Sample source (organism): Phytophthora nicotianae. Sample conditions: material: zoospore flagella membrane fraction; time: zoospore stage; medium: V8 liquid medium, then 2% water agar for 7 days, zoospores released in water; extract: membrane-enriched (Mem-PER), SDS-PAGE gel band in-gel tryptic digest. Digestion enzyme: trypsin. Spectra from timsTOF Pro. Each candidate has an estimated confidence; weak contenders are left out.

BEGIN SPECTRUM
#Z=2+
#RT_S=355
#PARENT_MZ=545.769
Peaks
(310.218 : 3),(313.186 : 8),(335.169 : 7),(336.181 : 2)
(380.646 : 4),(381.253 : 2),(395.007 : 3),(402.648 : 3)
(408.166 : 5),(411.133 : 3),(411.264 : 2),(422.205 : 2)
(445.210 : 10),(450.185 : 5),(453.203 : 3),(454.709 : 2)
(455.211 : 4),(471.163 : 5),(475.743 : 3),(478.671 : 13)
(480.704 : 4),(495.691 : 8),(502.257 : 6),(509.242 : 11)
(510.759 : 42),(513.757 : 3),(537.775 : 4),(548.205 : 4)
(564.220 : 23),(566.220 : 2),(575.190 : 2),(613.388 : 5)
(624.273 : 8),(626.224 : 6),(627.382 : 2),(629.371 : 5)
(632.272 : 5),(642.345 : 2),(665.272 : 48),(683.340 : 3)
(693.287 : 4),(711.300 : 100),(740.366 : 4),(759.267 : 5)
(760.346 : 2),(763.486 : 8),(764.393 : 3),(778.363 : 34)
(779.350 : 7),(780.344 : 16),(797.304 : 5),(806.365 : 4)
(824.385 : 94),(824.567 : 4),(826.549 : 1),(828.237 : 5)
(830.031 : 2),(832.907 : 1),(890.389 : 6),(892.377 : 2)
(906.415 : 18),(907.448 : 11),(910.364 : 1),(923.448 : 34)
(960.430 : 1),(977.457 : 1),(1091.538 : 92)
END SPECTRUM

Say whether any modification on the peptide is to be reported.
Yes: carbamidomethylation on C8.

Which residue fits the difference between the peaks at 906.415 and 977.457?
The peaks are 71.042 apart, matching alanine (A) with residue mass 71.037.

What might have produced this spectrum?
{"LAQITNDC[Carbamidomethyl]R": "high"}

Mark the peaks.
[(313.186, "b3"), (450.185, "y3"), (564.220, "y4"), (665.272, "y5"), (760.346, "y6-18"), (778.363, "y6"), (906.415, "y7"), (960.430, "y8-17"), (977.457, "y8")]

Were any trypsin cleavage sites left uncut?
No missed sites.

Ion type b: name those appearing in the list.
b3.

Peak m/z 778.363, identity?
Peak at m/z 778.363, assigned y6: the last 6 residues (ITNDCR), charge 1+.